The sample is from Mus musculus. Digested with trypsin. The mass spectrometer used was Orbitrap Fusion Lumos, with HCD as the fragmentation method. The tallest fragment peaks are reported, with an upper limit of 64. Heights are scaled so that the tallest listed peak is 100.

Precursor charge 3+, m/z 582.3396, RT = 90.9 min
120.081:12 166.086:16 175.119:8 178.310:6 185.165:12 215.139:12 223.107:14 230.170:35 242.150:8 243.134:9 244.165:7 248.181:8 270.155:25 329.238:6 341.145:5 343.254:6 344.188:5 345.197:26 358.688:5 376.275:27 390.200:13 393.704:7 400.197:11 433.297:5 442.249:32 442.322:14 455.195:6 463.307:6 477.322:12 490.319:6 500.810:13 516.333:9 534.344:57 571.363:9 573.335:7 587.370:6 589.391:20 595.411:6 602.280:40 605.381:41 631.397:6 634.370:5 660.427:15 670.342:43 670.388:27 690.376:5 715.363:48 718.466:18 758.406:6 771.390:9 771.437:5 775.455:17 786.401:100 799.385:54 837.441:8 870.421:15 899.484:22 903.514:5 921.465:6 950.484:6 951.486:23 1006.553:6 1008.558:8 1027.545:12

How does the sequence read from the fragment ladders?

With m/z 582.3396 and charge 3+, the precursor has a neutral mass of 1743.997 Da.

y ions, from the C-terminus, starting at water plus a proton (19.018):
y1 376.275: +357.257 = K(+229.16)
y2 477.322: +101.047 = T
y3 534.344: +57.022 = G
y4 605.381: +71.037 = A
y5 718.466: +113.085 = L/I
What remains between the final y ion and the whole peptide (MH+)? 1026.54 = a gap, not read here

With a proton (1.007) as the starting point, the b ladder from the N-terminus reads:
b1 390.200: +389.193 = C(+57.02) with the terminal +229.16
b3 602.280: +212.080 = a gap (could be D + P, in either order)
b4 715.363: +113.083 = L/I
b5 786.401: +71.038 = A
b6 899.484: +113.083 = L/I
b7 1027.545: +128.061 = Q

That gives (tmt)-C(cam)<212.080>LALQLAGTK(tmt); these steps do not settle the rest. Read L as L or I.

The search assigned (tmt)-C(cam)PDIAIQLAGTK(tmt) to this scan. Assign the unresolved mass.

212.080 = PD (calculated 212.080)
Peptide mass: 1743.996 Da (calculated).

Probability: 99%
Interpreted peaks: 230.17 = intact tag, 242.15 = internal LAG, 376.28 = y(1), 390.20 = b(1), 477.32 = y(2), 516.33 = y(3)-H2O, 534.34 = y(3), 587.37 = y(4)-H2O, 602.28 = b(3), 605.38 = y(4), 715.36 = b(4), 718.47 = y(5), 758.41 = a(5), 786.40 = b(5), 899.48 = b(6), 1027.55 = b(7)